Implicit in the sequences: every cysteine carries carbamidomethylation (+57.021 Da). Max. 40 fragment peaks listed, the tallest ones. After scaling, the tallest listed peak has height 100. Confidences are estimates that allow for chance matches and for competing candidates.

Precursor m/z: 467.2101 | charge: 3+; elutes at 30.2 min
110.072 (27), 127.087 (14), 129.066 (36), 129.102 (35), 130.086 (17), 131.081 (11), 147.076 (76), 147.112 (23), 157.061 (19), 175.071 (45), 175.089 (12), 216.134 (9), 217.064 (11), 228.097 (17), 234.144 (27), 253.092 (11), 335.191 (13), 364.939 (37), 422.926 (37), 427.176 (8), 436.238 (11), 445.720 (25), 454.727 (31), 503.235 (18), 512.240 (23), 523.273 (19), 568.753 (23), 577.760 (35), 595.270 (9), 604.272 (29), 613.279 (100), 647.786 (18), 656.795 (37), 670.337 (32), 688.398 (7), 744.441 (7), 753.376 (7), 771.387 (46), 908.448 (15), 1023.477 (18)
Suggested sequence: SSAMDHTFSTTSK
Reliability: 0.99
PTMs: none; Elemental formula: C57H90N16O23S; Calculated monoisotopic mass: 1398.6085 Da; Precursor mass error: -0.1 ppm; Explained intensity: 81%
Annotation:
110.072 → imm(H)
129.102 → y1-H2O
130.086 → y1-NH3
147.076 → a2
147.112 → y1
157.061 → b2-H2O
175.071 → b2
216.134 → y2-H2O
228.097 → b3-H2O
234.144 → y2
253.092 → internal DH
335.191 → y3
436.238 → y4
445.720 → y8-H2O²⁺
454.727 → y8²⁺
503.235 → y9-H2O²⁺
512.240 → y9²⁺
523.273 → y5
568.753 → y10-H2O²⁺
577.760 → y10²⁺
604.272 → y11-H2O²⁺
613.279 → y11²⁺
647.786 → y12-H2O²⁺
656.795 → y12²⁺
670.337 → y6
753.376 → y7-H2O
771.387 → y7
908.448 → y8
1023.477 → y9

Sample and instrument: The sample derives from Homo sapiens. Fragmentation = HCD.